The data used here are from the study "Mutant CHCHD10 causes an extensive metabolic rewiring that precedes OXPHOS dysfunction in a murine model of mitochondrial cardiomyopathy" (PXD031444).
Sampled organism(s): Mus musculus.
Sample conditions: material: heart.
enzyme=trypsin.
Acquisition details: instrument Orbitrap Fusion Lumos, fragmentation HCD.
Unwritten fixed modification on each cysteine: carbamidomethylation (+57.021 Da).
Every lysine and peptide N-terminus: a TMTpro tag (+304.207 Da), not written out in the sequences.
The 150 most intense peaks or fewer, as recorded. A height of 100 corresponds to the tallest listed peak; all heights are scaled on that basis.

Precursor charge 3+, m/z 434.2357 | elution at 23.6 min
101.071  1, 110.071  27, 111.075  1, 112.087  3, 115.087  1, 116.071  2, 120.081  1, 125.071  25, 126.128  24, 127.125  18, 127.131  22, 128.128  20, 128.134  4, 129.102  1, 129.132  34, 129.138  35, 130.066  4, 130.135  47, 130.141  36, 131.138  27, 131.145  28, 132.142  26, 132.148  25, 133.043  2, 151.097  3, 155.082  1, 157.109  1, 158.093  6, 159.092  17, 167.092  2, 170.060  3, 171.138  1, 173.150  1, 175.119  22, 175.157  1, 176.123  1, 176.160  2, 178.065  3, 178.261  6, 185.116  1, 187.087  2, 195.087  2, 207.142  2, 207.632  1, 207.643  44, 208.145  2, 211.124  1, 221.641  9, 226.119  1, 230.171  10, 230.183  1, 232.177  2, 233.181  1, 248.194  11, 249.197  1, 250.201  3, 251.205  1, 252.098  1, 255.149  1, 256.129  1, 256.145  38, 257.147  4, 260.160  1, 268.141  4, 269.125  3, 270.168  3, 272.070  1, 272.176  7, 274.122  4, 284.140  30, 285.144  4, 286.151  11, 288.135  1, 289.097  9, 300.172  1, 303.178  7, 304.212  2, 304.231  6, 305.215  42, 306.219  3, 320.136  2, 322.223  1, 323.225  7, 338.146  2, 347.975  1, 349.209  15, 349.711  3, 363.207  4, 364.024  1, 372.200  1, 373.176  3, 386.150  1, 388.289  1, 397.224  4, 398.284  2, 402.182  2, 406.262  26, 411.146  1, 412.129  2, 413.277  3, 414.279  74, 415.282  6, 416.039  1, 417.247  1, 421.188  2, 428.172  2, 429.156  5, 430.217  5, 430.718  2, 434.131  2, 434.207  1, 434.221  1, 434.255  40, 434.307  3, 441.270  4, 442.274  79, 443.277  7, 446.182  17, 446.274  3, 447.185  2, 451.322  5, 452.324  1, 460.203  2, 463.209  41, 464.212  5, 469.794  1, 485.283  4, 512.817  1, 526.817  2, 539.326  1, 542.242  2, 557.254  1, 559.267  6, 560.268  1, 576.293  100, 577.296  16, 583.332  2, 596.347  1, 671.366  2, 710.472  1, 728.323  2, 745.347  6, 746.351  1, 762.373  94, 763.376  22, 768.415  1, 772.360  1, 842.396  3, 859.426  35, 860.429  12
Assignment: HPWICQR (prob. 99%)
Chemical formula: C52[13C]7H90N16[15N]2O13S
Explained intensity: 78%
Bonds covered: 6 of 6
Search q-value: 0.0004
Protein match: Calcium/calmodulin-dependent protein kinase type II subunit delta (Camk2d, Q6PHZ2)
Peak assignments:
y1: 175.119
y2: 303.178
y3: 463.209
y4: 576.293
y5: 762.373
y6: 859.426
y6++: 430.217
b1: 442.274
b1++: 221.641
b2: 539.326
b2++: 270.168
b3++: 363.207
y1-H2O: 157.109
y1-NH3: 158.093
y2-NH3: 286.151
y3-NH3: 446.182
y4-NH3: 559.267
y5-NH3: 745.347
y5-NH3++: 373.176
y6-NH3: 842.396
a1: 414.279
int. PW-CO: 256.145
int. WI-CO: 272.176
int. IC: 274.122
int. PW: 284.140
int. CQ: 289.097
int. WI: 300.172
int. PWI: 397.224
int. ICQ: 402.182
int. WIC: 460.203
int. PWIC: 557.254
Q immonium: 101.071
H immonium: 110.071
R-NH3 immonium: 112.087
C(cam) immonium: 133.043
W immonium: 159.092
intact tag: 305.215
tag reporter: 126.128
tag reporter: 127.125
tag reporter: 127.131
tag reporter: 128.128
tag reporter: 128.134
tag reporter: 129.132
tag reporter: 129.138
tag reporter: 130.135
tag reporter: 130.141
tag reporter: 131.138
tag reporter: 131.145
tag reporter: 132.142
tag reporter: 132.148
H immonium M+1: 111.075
y1 M+1: 176.123
int. PW-CO M+1: 257.147
int. PW M+1: 285.144
intact tag M+1: 306.219
a1 M+1: 415.282
y6++ M+1: 430.718
b1 M+1: 443.277
y3-NH3 M+1: 447.185
y3 M+1: 464.212
y4-NH3 M+1: 560.268
y4 M+1: 577.296
y5-NH3 M+1: 746.351
y5 M+1: 763.376
y6 M+1: 860.429